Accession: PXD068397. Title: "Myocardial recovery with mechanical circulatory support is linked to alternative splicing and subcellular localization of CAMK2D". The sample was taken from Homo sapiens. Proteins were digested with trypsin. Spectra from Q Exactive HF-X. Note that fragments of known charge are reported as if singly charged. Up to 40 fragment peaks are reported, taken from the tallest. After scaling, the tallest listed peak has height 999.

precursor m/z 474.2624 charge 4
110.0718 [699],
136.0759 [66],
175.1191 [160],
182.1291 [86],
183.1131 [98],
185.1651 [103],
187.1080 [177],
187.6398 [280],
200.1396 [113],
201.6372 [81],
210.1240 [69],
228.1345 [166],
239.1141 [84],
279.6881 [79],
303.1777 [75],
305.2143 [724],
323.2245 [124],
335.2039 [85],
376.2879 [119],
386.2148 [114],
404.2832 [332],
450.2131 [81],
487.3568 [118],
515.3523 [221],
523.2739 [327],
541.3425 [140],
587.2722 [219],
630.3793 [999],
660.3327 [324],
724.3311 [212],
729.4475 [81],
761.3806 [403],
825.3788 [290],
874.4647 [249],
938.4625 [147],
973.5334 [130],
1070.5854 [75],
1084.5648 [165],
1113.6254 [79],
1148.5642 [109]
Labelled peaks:
imm(H)	110.0718
y1	175.1191
int(VQ-CO)	200.1396
int(VQ)	228.1345
int(TH)	239.1141
y2	303.1777
whole tag	305.2143
y3-CH4SO	386.2148
y3	450.2131
a2	487.3568
b2	515.3523
y4-CH4SO	523.2739
y4	587.2722
b3	630.3793
y5-CH4SO	660.3327
y5	724.3311
b4	729.4475
y6-CH4SO	761.3806
y6	825.3788
y7-CH4SO	874.4647
y7	938.4625
y8-CH4SO	973.5334
y9-NH3	1148.5642
Top candidate: (tmtpro)-PIDVQVITHHM(ox)QR (secure, 99%)
Formula: C76[13C]7H137N23[15N]2O23S
Precursor mass error: -0.6 ppm
Explained intensity: 74%
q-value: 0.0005
From protein: Actin-related protein 3 (ACTR3, P61158)
Organism: Homo sapiens
Residues the ladder does not order: P1-I2, Q5-V6